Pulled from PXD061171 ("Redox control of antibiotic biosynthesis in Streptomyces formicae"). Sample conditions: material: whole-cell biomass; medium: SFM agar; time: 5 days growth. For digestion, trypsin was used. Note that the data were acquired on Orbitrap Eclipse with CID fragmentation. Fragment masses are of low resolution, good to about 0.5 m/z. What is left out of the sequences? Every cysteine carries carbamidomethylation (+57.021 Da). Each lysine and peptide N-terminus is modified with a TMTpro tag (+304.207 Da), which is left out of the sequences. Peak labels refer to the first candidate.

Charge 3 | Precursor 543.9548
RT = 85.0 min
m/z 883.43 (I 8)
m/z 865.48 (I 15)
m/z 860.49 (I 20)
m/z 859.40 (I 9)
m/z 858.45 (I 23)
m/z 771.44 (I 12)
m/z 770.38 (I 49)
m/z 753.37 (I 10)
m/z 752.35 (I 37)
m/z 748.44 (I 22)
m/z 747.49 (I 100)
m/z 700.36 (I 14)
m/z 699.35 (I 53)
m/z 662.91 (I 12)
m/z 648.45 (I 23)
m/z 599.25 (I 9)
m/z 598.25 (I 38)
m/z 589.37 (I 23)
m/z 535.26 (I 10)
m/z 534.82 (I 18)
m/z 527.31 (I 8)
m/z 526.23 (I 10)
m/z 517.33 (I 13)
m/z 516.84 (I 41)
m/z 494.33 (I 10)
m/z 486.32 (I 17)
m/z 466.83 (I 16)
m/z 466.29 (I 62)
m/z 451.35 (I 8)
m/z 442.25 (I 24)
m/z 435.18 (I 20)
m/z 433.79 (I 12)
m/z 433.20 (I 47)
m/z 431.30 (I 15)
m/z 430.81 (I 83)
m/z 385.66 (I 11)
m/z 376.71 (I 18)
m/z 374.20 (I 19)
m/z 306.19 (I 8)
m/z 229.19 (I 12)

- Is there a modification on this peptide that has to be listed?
  The answer is no.

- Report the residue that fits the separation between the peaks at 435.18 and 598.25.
  The gap amounts to 163.07; the matching residue is tyrosine (Y) at residue mass 163.06.

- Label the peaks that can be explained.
  y2+ at 306.19, y3+ at 435.18, y4+ at 598.25, y5+ at 699.35, y6+ at 770.38, y6++ at 385.66, y7+ at 883.43, y7++ at 442.25, b3+ at 648.45, b4+ at 747.49, b5+ at 860.49, b5++ at 430.81, b6++ at 466.29, b7++ at 516.84, b9++ at 662.91, y6-H2O++ at 376.71, y7-H2O+ at 865.48, b8-H2O++ at 589.37, y4+ isotope at 599.25, y5+ isotope at 700.36, b4+ isotope at 748.44, y6+ isotope at 771.44

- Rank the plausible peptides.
  IDDVIATYEMR
Certainty: confident

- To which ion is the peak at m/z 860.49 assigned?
  For m/z 860.49, the assignment is b5+: the first 5 residues (IDDVI), charge 1+.

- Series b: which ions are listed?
  b3, b4, b5, b6, b7 and b9.

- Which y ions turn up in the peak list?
  y2, y3, y4, y5, y6 and y7.

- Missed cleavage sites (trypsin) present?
  No, none.